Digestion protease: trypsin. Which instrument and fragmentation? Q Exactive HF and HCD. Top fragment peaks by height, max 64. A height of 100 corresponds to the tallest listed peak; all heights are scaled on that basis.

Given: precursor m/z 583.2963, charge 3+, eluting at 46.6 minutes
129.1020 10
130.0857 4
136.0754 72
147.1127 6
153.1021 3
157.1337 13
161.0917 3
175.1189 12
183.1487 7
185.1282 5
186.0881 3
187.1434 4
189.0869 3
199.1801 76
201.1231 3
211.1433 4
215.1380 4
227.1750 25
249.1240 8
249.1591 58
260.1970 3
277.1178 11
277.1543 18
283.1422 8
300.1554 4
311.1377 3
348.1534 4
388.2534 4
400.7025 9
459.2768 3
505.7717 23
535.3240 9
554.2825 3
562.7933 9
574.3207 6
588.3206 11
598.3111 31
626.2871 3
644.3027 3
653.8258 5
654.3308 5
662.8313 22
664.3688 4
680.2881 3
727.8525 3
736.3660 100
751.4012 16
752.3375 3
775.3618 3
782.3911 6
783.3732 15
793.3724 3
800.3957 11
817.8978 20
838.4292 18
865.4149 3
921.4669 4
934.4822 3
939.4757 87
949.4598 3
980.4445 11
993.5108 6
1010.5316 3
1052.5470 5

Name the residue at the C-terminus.
R, arginine.

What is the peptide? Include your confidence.
  LYFEANPIPDEQRR (confidence 0.99)

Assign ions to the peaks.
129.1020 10 none
130.0857 4 none
136.0754 72 imm Y
147.1127 6 none
153.1021 3 none
157.1337 13 none
161.0917 3 none
175.1189 12 y1
183.1487 7 internal-PI-CO
185.1282 5 none
186.0881 3 internal-AN
187.1434 4 none
189.0869 3 none
199.1801 76 none
201.1231 3 none
211.1433 4 internal-PI
215.1380 4 none
227.1750 25 none
249.1240 8 internal-FE-CO
249.1591 58 a2
260.1970 3 none
277.1178 11 internal-FE
277.1543 18 b2
283.1422 8 internal-YF-CO
300.1554 4 none
311.1377 3 internal-YF
348.1534 4 internal-FEA
388.2534 4 none
400.7025 9 y6++
459.2768 3 y3
505.7717 23 y8++
535.3240 9 none
554.2825 3 y9-NH3++
562.7933 9 y9++
574.3207 6 none
588.3206 11 y4
598.3111 31 y10++
626.2871 3 internal-PDEQR
644.3027 3 none
653.8258 5 y11-H2O++
654.3308 5 y11-H2O++ M+1
662.8313 22 y11++
664.3688 4 none
680.2881 3 none
727.8525 3 y12-NH3++
736.3660 100 y12++
751.4012 16 none
752.3375 3 none
775.3618 3 none
782.3911 6 y6-H2O
783.3732 15 y6-NH3
793.3724 3 none
800.3957 11 y6
817.8978 20 y13++
838.4292 18 none
865.4149 3 none
921.4669 4 none
934.4822 3 none
939.4757 87 none
949.4598 3 none
980.4445 11 none
993.5108 6 y8-NH3
1010.5316 3 y8
1052.5470 5 none
Likely interfering peptide: LITSSEFQLK [z=2] - y1 147.11, b2 227.18, y2 260.20, y3 388.25, y4 535.32, y5 664.37, y6 751.40, y7 838.43, y8 939.48